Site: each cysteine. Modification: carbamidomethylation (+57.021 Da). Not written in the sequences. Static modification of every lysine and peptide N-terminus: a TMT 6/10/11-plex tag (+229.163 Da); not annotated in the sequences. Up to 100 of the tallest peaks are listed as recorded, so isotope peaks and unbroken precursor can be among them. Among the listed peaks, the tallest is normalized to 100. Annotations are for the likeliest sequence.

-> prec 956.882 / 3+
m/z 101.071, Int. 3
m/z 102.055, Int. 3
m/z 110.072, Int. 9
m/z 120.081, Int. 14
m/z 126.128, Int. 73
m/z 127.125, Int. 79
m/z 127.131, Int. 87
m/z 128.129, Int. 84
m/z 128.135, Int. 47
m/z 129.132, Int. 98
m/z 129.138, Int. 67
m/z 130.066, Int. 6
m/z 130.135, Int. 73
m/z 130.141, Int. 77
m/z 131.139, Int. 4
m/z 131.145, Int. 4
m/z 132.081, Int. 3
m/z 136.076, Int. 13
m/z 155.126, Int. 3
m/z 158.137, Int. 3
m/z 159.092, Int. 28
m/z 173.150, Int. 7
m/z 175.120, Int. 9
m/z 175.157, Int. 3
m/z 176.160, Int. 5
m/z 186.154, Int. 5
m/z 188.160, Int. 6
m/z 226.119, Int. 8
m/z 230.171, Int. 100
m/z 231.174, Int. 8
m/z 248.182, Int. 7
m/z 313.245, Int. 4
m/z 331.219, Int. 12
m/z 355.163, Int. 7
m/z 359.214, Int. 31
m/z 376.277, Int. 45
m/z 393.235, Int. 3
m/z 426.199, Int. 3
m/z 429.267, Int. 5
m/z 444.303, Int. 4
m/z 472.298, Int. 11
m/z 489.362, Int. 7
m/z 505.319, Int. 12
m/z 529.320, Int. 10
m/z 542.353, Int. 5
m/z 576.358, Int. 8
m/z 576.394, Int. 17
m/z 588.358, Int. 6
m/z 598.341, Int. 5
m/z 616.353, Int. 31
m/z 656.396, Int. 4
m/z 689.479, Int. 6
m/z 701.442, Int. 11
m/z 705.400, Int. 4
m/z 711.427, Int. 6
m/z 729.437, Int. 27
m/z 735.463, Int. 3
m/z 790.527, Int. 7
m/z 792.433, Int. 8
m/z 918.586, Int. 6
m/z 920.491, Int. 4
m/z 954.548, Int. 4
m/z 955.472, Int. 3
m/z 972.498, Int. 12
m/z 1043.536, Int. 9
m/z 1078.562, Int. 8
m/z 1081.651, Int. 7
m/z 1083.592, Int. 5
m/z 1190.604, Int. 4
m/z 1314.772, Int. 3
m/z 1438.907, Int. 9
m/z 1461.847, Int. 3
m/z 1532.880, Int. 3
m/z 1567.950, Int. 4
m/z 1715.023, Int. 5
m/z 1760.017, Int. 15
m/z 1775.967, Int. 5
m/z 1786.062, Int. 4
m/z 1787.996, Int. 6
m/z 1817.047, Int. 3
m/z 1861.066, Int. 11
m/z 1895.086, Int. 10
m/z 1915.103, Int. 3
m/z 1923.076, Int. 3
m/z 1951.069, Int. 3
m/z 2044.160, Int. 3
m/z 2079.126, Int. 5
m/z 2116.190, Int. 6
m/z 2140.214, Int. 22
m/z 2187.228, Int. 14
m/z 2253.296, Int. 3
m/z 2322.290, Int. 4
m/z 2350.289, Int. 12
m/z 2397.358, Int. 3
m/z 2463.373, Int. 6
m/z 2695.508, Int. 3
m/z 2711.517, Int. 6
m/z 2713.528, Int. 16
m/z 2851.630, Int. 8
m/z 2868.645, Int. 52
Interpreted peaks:
immonium Q	101.071
immonium E	102.055
immonium F	120.081
reporter	126.128
reporter	127.125
reporter	127.131
reporter	128.129
reporter	128.135
reporter	129.132
reporter	129.138
reporter	130.135
reporter	130.141
reporter	131.139
reporter	131.145
immonium Y	136.076
cleaved tag	230.171
cleaved tag isotope	231.174
a1	331.219
internal PQE	355.163
b1	359.214
y1	376.277
internal PQEA	426.199
a2	444.303
b2	472.298
y2	489.362
b3	529.320
y3	576.394
a4	588.358
b4-H2O	598.341
b4	616.353
y4	689.479
a5	701.442
b5-H2O	711.427
b5	729.437
y5	790.527
y6	918.586
b7	954.548
y7	1081.651
b8	1083.592
y8	1438.907
y9	1567.950
y10	1715.023
a12	1760.017
y11	1786.062
b12	1787.996
y12	1915.103
a13	1923.076
b13	1951.069
b14	2079.126
y14	2140.214
y15	2253.296
y17	2397.358
prec	2868.645
Likeliest peptide: ELGSLPQEAFEKYQTLSLK (0.99)
Intensity explained: 80%; Backbone bonds with an ion: 17 of 18; Measured neutral mass: 2867.624 Da

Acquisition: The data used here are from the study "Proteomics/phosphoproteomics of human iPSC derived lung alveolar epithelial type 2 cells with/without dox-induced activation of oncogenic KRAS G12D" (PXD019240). Source species: Homo sapiens. The sample: strain: iPSC line with NKX2-1 GFP and SFTPC tdTomato reporters; material: iPSC-derived alveolar epithelial type 2 cells; genotype: doxycycline-inducible KRAS G12D in AAVS1; extract: whole proteome; tmt mix: doxycycline vs vehicle. Proteins were cut into peptides with trypsin. Instrument of acquisition: Q Exactive HF-X. The software merged each recognised isotope cluster into one peak at charge 1.